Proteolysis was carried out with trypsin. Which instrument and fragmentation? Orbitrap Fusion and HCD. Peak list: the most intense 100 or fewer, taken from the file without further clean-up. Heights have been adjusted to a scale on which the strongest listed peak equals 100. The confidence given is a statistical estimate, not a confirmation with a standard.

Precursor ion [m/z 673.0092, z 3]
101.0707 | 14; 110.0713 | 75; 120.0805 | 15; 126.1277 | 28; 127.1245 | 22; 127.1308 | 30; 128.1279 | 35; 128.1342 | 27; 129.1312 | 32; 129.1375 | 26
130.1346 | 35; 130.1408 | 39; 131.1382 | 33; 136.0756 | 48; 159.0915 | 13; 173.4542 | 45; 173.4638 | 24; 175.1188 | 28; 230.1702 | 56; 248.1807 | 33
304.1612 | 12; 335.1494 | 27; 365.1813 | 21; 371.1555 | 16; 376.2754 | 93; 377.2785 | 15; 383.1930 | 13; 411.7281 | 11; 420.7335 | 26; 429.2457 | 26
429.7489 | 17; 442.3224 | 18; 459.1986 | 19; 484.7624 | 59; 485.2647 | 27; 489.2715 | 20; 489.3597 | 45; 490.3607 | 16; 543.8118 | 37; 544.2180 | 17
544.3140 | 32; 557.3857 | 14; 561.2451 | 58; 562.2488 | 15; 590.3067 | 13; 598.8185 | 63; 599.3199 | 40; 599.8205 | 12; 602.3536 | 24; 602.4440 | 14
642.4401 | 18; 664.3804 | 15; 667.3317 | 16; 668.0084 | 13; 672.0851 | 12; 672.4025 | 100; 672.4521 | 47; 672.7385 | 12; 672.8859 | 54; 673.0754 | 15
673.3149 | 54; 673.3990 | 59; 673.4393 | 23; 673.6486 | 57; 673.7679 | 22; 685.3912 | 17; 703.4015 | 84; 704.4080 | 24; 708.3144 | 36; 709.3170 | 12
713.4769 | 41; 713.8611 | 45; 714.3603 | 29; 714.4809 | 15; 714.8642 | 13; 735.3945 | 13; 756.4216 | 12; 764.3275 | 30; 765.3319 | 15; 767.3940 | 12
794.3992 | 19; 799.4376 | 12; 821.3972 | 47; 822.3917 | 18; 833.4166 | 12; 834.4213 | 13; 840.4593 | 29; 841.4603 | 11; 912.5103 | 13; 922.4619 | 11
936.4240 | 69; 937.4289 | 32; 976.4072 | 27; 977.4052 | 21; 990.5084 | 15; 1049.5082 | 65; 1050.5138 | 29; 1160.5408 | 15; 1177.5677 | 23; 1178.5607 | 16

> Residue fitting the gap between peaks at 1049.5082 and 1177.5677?
The gap amounts to 128.0595; the matching residue is glutamine (Q) at residue mass 128.0586.

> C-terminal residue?
Arginine, symbol R.

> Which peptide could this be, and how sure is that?
1. (tmt)-MQLTHQLDLFPEC(cam)R (confidence 99%)

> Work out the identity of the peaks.
703.4015 b(4)+, 110.0713 imm H, 936.4240 y(7)+, 1049.5082 y(8)+, 598.8185 b(8)++, 484.7624 b(6)++, 561.2451 y(4)+, 230.1702 intact tag, 821.3972 y(6)+, 599.3199 b(8)++ isotope, 130.1408 tag reporter, 708.3144 y(5)+, 128.1279 tag reporter, 130.1346 tag reporter, 131.1382 tag reporter, 129.1312 tag reporter, 937.4289 y(7)+ isotope, 127.1308 tag reporter, 840.4593 b(5)+, 1050.5138 y(8)+ isotope, 126.1277 tag reporter, 175.1188 y(1)+, 128.1342 tag reporter, 335.1494 y(2)+, 485.2647 b(6)++ isotope, 129.1375 tag reporter, 420.7335 b(5)++, 704.4080 b(4)+ isotope, 602.3536 b(3)+, 1177.5677 y(9)+, 127.1245 tag reporter, 489.2715 b(2)+, 544.2180 y(4)-NH3+, 685.3912 b(4)-H2O+, 667.3317 precursor-NH3+++, 1160.5408 y(9)-NH3+, 120.0805 imm F, 562.2488 y(4)+ isotope, 101.0707 imm Q, 590.3067 b(8)-NH3++, 709.3170 y(5)+ isotope, 599.8205 b(8)++ 2nd isotope, 411.7281 b(5)-H2O++, 841.4603 b(5)+ isotope